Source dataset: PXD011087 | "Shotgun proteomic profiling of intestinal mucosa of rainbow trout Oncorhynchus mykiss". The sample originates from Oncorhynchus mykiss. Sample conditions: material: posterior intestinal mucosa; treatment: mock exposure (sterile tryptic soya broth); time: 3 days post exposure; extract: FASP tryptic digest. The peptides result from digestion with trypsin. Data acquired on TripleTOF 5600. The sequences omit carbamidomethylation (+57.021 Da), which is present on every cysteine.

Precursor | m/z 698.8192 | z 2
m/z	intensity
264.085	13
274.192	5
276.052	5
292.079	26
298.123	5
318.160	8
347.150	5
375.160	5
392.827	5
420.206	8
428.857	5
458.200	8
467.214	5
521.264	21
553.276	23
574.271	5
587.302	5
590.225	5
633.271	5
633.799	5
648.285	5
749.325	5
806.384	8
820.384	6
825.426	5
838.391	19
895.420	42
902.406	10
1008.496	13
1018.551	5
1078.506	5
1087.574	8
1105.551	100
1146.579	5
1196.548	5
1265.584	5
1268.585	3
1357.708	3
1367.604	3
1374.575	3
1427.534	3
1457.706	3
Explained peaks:
- 264.085: a2
- 292.079: b2
- 420.206: y4
- 521.264: y5
- 553.276: y11(2+)
- 820.384: y8-H2O
- 838.391: y8
- 895.420: y9
- 1008.496: y10
- 1105.551: y11
- 1265.584: y12
Ranking:
1) MCPLGPGYTTDGK (very high, 99%)
Modifications: only the fixed ones
Formula: C59H93N15O20S2
Calculated mass: 1395.6163 Da
Protein's organism: Oncorhynchus mykiss
Precursor neutral mass: 1395.624 Da
Stretches of unproven order: P6-Y8, T10-K13